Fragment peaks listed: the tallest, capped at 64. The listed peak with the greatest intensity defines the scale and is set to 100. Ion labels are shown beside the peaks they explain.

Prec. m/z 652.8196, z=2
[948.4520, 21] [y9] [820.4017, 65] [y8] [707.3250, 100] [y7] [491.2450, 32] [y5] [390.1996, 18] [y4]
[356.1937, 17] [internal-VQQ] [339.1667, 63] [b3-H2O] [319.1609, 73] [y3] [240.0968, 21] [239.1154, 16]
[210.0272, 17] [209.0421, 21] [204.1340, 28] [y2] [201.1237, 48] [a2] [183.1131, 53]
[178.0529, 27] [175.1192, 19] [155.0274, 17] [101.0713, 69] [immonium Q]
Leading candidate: EVQQLSETAN[Deamidated]GK 98%
Elemental formula: C53H89N15O23
Theoretical neutral mass: 1303.6256 Da
Precursor error: -0.7 ppm
Bonds covered: 7 of 11
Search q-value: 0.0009
Protein match: Pyrimidine/purine nucleotide 5'-monophosphate nucleosidase (PA4115, Q9HWR5)
Protein positions: 24-35
Order not fixed by the main ion series: E1-Q3, S6-E7, G11-K12

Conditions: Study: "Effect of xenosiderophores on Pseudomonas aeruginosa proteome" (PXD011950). Organism of origin: Pseudomonas aeruginosa PAO1. Sample details: strain: PAO1; material: cell lysate; medium: iron-starvation medium. Proteins were subjected to digestion with trypsin. The peptides were measured on Q Exactive.